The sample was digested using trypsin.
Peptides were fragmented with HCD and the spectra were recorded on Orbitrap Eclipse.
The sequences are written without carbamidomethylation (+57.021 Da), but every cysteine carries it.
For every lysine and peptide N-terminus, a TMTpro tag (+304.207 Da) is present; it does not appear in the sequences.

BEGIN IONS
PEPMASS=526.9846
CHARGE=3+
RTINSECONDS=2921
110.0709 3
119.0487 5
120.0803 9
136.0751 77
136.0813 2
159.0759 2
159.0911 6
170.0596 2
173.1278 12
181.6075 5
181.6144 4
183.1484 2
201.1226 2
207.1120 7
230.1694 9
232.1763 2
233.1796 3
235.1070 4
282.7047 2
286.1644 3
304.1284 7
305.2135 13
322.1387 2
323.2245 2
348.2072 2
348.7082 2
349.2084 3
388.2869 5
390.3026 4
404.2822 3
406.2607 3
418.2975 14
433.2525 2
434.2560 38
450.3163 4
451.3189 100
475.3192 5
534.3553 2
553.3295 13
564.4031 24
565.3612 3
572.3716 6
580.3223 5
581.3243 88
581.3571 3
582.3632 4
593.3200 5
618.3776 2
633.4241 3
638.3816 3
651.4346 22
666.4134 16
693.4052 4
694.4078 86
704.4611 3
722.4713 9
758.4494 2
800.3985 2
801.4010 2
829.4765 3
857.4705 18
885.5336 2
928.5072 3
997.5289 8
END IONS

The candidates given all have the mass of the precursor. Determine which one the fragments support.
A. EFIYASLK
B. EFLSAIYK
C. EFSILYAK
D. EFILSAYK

Candidate A.

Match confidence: firm, 99%
What each peak is:
y1: 451.3189
y2: 564.4031
y2++: 282.7047
y3: 651.4346
y4: 722.4713
y5: 885.5336
b1: 434.2560
b2: 581.3243
b3: 694.4078
b4: 857.4705
b5: 928.5072
y3-H2O: 633.4241
y4-H2O: 704.4611
b6-H2O: 997.5289
a1: 406.2607
a2: 553.3295
a3: 666.4134
a4: 829.4765
internal AS: 159.0759
internal SL-CO: 173.1278
internal SL: 201.1226
internal YA-CO: 207.1120
internal YA: 235.1070
internal YAS-H2O: 304.1284
internal YAS: 322.1387
imm F: 120.0803
imm Y: 136.0751
tag ion: 305.2135